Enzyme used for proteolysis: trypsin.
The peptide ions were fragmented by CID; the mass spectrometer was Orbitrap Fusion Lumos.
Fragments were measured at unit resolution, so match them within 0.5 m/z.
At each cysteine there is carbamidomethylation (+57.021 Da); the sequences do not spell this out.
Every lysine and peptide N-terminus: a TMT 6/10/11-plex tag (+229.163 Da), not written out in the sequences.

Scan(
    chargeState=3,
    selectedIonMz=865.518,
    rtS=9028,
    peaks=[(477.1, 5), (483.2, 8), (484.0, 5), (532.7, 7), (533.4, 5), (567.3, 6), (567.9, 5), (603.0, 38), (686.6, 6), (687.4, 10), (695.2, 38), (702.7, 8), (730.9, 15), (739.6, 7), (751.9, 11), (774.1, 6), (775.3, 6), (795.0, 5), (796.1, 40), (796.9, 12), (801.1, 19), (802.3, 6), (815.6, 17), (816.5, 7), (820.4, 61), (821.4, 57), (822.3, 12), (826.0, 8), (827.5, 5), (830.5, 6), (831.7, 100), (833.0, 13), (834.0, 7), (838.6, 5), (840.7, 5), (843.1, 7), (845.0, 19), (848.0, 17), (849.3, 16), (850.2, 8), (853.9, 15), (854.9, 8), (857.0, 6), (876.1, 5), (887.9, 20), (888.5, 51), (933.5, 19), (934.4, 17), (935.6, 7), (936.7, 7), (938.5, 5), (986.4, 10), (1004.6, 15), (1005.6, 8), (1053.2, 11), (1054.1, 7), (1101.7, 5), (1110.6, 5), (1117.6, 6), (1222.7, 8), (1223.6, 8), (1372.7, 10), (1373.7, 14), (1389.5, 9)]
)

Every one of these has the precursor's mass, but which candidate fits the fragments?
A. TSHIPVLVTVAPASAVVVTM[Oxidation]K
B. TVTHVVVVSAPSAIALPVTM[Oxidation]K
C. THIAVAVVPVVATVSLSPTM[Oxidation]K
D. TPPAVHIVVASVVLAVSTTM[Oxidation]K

B.

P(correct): 0.99
Ions assigned: y5 = 820.4 | y6 = 933.5 | y7 = 1004.6 | y8 = 1117.6 | y11 = 1372.7 | y14²⁺ = 815.6 | b7²⁺ = 483.2 | b8²⁺ = 532.7 | b10 = 1222.7 | b13²⁺ = 739.6 | b14²⁺ = 796.1 | b15²⁺ = 831.7 | b16²⁺ = 888.5 | b17²⁺ = 936.7 | b10-H2O²⁺ = 603.0 | b12-H2O²⁺ = 695.2 | b18²⁺ or y7-H2O = 986.4 | y7+i = 1005.6